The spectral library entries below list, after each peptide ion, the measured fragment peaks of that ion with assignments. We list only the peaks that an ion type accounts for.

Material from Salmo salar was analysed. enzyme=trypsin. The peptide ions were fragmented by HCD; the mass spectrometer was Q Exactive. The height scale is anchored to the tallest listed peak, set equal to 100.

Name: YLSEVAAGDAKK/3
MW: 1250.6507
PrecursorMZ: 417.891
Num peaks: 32
101.0719 3 int. AG-CO
102.0562 6 immonium E
129.0651 2 int. AG
129.1028 59 y(1)-H2O
130.0866 9 y(1)-NH3
136.0761 100 immonium Y
143.1183 3 int. VA-CO
147.1130 8 y(1)
171.1131 3 int. VA
173.1292 2 int. LS-CO
183.1128 6 int. LS-H2O
189.0878 14 int. SE-CO
199.0726 2 int. SE-H2O
200.1395 8 int. AK
201.1236 6 int. LS
217.0826 33 int. SE
244.0936 6 int. AGD
249.1603 30 a(2)
275.2075 5 y(2)
277.1548 6 b(2)
312.1567 2 int. LSE-H2O
315.1312 5 int. AAGD
316.1528 10 int. SEV
330.1680 2 int. LSE
346.1783 2 b(3)-H2O
346.2443 10 y(3)
387.1886 3 int. SEVA
475.2215 2 b(4)-H2O
518.2929 11 y(5)
589.3297 14 y(6)
660.3691 22 y(7)
759.4376 8 y(8)
Assignment confidence: secure